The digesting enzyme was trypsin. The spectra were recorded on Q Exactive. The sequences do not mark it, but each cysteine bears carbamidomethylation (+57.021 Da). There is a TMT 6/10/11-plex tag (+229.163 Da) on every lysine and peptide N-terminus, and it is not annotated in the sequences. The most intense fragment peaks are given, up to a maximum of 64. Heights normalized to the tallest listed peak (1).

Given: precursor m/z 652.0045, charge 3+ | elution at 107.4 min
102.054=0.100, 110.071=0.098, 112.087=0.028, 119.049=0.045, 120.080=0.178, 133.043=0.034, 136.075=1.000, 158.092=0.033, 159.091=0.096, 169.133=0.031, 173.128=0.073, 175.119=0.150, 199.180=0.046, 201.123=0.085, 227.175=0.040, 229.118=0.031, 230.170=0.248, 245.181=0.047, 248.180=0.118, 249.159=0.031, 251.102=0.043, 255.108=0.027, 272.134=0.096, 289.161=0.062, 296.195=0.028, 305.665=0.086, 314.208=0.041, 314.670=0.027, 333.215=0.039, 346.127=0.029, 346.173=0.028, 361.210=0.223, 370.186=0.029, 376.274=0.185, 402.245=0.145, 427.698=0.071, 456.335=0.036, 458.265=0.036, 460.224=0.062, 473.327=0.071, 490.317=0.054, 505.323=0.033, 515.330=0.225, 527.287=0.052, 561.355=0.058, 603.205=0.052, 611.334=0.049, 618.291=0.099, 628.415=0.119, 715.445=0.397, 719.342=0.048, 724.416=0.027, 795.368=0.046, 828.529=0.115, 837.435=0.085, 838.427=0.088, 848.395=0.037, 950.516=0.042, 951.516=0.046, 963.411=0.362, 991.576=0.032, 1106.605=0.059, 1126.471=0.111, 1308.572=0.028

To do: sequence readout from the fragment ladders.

For precursor m/z 652.0045 and charge 3+: neutral mass 1952.992 Da.

The y ladder begins at 19.018 (water plus a proton) and is read from the C-terminus:
y1 175.119: +156.101 = R
y2 289.161: +114.042 = N
y3 402.245: +113.084 = L/I
y4 515.330: +113.085 = L/I
y5 628.415: +113.085 = L/I
y6 715.445: +87.030 = S
y7 828.529: +113.084 = L/I
The whole peptide (MH+) lies 1125.47 above the last y ion, matching residues not identified by this step

b ladder from the N-terminus, baseline proton = 1.007:
b1 361.210: +360.203 = M with the terminal +229.16
b2 458.265: +97.055 = P
b3 618.291: +160.026 = C(+57.02)
b4 719.342: +101.051 = T
b6 963.411: +244.069 = possibly D + E, or M(+15.99) + P
b7 1126.471: +163.060 = Y

From these steps alone: MPCT[244.069 Da]YLSLLLNR. Read L as L or I.

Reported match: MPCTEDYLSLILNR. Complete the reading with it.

Gap 244.069 -> ED (244.070)
Whole peptide: calculated 1952.990 Da, measured 1952.992.

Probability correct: 99%
Explained peaks: 102.05: immonium E; 112.09: immonium R-NH3; 133.04: immonium C(cam); 136.08: immonium Y; 158.09: y1-NH3; 173.13: int(LS-CO); 175.12: y1; 199.18: int(LI-CO); 201.12: int(LS); 227.18: int(LI); 230.17: tag ion; 272.13: y2-NH3; 289.16: y2; 296.20: int(LSL-H2O); 314.21: int(LSL); 333.22: a1; 346.13: int(TED); 361.21: b1; 402.25: y3; 458.27: b2; 515.33: y4; 603.21: int(PCTED); 618.29: b3; 628.42: y5; 715.45: y6; 719.34: b4; 828.53: y7; 963.41: b6; 1126.47: b7; 1308.57: b9-H2O